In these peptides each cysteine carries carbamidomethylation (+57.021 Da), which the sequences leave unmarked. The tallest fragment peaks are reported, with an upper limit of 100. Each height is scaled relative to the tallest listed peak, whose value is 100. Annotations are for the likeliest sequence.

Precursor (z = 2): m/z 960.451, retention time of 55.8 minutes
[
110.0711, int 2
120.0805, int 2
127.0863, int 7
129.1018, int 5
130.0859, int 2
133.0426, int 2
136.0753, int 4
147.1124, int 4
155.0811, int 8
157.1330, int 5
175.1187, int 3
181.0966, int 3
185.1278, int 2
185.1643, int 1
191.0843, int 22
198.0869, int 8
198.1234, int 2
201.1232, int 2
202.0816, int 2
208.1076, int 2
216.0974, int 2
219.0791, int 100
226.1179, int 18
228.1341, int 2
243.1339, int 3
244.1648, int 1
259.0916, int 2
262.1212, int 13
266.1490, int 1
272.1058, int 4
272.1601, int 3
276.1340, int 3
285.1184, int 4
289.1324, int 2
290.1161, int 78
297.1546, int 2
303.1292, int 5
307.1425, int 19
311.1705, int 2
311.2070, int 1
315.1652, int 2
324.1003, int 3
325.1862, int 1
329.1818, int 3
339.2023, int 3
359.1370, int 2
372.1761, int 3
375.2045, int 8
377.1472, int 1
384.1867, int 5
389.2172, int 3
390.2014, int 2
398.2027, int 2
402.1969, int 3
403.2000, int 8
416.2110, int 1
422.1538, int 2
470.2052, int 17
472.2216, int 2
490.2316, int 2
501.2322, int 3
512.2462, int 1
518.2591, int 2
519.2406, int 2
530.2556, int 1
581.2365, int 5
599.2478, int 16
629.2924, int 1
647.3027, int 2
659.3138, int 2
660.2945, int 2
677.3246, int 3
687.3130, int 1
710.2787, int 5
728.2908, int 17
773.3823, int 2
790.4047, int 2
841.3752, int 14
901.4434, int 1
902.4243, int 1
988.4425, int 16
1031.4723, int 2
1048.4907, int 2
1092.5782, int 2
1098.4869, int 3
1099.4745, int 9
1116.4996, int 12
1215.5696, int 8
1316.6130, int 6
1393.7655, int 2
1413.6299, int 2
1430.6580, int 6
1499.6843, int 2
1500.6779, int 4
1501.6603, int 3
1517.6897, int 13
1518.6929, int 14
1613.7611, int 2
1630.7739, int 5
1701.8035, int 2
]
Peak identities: 147.1124 y(1) +K, 307.1425 y(2) +C, 470.2052 y(3) +Y, 599.2478 y(4) +E, 728.2908 y(5) +E, 841.3752 y(6) +L, 988.4425 y(7) +F, 1116.4996 y(8) +Q, 1215.5696 y(9) +V, 1316.6130 y(10) +T, 1430.6580 y(11) +N, 1517.6897 y(12) +S, 1630.7739 y(13) +I, 1701.8035 y(14) +A, 219.0791 b(2) +M[+15.9949]A, 290.1161 b(3) +A, 403.2000 b(4) +I, 490.2316 b(5) +S, 1613.7611 b(14), 129.1018 y(1)-H2O, 130.0859 y(1)-NH3, 289.1324 y(2)-H2O, 581.2365 y(4)-H2O, 710.2787 y(5)-H2O, 1098.4869 y(8)-H2O, 1099.4745 y(8)-NH3, 1413.6299 y(11)-NH3, 1499.6843 y(12)-H2O, 155.0811 b(2)-CH4SO, 226.1179 b(3)-CH4SO, 272.1058 b(3)-H2O, 339.2023 b(4)-CH4SO, 472.2216 b(5)-H2O, 687.3130 b(7)-H2O, 191.0843 a(2), 262.1212 a(3), 375.2045 a(4), 157.1330 internal-AI-CO, 185.1278 internal-AI, 198.0869 internal-NT-H2O, 201.1232 internal-IS, 202.0816 internal-SN, 216.0974 internal-NT, 228.1341 internal-VQ, 243.1339 internal-LE, 259.0916 internal-EE, 272.1601 internal-AIS, 276.1340 internal-QF, 285.1184 internal-SNT-H2O, 297.1546 internal-ISN-H2O, 303.1292 internal-SNT, 311.1705 internal-TVQ-H2O, 315.1652 internal-ISN, 324.1003 internal-YC, 329.1818 internal-TVQ, 372.1761 internal-LEE, 389.2172 internal-QFL, 390.2014 internal-FLE, 402.1969 internal-SNTV, 416.2110 internal-ISNT, 422.1538 internal-EEY, 518.2591 internal-QFLE, 519.2406 internal-FLEE, 120.0805 imm(F), 133.0426 imm(C(cam)), 136.0753 imm(Y), 1518.6929 y(12) isotope
Hits:
1. M[+15.9949]AAISNTVQFLEEYCK | 99%
Bond coverage: 14 of 15

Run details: Derived from Homo sapiens. Fragmentation by HCD.